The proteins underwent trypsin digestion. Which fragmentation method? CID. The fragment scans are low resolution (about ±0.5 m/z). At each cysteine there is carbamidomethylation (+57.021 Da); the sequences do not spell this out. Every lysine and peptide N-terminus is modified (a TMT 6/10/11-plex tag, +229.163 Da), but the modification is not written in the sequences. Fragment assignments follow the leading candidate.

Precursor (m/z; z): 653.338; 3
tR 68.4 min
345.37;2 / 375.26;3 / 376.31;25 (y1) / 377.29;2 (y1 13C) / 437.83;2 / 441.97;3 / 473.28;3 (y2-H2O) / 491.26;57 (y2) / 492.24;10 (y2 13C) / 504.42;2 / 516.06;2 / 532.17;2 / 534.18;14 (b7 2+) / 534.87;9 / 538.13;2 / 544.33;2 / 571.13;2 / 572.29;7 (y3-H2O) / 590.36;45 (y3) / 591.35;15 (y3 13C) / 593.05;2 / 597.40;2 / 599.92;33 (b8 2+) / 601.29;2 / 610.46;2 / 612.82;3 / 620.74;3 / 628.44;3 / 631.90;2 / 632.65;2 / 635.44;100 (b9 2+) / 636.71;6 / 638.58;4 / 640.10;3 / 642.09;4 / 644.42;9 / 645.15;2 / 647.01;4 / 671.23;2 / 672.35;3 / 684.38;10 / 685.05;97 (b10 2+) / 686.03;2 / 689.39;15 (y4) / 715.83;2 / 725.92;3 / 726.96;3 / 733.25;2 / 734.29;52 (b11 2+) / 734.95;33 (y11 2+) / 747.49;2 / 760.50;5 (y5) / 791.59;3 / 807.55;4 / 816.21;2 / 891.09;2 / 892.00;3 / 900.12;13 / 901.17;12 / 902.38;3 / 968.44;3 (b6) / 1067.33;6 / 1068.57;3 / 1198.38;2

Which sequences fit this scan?
MEAEDYVMAVVDK (99%)